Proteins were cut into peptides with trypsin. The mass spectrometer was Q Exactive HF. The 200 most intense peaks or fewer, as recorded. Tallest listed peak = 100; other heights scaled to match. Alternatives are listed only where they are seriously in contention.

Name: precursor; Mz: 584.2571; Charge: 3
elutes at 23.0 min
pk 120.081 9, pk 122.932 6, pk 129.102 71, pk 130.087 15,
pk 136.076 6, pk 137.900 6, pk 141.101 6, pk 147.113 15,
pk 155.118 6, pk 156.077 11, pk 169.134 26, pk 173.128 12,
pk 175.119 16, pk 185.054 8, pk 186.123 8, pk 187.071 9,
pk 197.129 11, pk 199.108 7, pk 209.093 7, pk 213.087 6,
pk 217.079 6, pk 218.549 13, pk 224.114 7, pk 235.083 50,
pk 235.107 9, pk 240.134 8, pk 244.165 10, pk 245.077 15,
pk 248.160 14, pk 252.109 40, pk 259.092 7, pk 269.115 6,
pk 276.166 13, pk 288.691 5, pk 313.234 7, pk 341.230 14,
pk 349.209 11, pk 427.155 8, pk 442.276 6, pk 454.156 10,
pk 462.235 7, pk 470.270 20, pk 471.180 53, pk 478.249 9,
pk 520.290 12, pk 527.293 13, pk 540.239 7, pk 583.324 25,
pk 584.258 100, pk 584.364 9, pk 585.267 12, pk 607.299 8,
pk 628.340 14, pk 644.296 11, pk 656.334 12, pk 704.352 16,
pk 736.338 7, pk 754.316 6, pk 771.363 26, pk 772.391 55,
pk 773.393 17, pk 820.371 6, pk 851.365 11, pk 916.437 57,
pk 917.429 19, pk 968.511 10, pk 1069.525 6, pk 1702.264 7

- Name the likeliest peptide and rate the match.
  RALEGEDEDEEETTK
Reliability: firm

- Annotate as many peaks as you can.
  [(584.258, "precursor 3+"), (129.102, "y1-H2O"), (771.363, "b7"), (470.270, "b4"), (130.087, "y1-NH3"), (147.113, "y1"), (248.160, "y2"), (628.340, "a6"), (341.230, "b3"), (527.293, "b5"), (656.334, "b6"), (851.365, "y7"), (349.209, "y3"), (478.249, "y4"), (607.299, "y5"), (313.234, "a3"), (736.338, "y6"), (442.276, "a4")]

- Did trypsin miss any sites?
  1; cleavage was missed after R1.

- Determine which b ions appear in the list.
  b3, b4, b5, b6 and b7.

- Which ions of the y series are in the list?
  y1, y2, y3, y4, y5, y6 and y7.